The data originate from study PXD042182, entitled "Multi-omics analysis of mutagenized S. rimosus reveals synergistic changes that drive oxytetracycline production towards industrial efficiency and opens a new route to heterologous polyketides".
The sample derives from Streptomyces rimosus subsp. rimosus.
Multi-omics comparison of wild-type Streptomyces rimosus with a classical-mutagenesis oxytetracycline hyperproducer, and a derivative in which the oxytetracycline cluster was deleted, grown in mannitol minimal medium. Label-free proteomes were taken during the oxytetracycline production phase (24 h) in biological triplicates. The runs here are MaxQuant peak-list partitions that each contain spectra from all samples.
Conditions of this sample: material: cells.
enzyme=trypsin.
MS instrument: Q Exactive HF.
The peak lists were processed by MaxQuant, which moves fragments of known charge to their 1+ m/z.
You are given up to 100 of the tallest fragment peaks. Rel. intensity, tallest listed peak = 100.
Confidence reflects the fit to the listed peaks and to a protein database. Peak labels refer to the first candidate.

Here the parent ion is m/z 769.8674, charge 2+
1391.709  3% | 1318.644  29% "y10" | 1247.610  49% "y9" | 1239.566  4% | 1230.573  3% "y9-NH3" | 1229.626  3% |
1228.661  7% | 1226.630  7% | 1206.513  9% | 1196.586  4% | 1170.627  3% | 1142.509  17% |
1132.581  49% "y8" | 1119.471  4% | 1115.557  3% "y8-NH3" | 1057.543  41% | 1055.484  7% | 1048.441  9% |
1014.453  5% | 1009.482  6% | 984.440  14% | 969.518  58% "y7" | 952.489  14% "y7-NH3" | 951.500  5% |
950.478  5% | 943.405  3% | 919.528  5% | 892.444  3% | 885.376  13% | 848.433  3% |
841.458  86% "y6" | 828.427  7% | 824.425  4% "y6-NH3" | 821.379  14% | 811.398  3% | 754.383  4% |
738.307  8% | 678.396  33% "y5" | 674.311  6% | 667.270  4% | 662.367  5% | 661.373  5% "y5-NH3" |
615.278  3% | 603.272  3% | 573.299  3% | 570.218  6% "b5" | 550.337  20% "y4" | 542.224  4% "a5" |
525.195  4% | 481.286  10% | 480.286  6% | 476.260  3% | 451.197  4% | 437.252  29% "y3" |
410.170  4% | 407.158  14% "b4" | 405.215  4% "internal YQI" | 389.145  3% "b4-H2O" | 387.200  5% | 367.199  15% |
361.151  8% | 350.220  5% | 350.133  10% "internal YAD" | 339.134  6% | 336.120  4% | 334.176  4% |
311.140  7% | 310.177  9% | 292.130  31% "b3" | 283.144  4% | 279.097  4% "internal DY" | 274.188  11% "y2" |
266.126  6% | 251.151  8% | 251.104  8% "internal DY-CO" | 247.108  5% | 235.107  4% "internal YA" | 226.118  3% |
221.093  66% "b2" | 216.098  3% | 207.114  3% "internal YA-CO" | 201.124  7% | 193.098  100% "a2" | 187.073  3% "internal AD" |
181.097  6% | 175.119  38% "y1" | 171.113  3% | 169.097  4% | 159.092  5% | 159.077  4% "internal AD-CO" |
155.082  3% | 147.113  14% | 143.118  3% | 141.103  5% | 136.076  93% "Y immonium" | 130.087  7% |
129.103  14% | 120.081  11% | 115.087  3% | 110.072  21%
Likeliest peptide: GYADYQYQIYVR
Confidence: high, 99%
Modifications: none | Theoretical neutral mass: 1537.7201 Da | Intensity explained: 63% | Cleavages seen: 10 of 11 | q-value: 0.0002 | Protein match: Lactate 2-monooxygenase (SRIMR7_36960, A0ABY3ZBR5) | Protein's organism: Streptomyces rimosus | Neutral mass: 1537.720 Da | Residues the ladder does not order: G1-Y2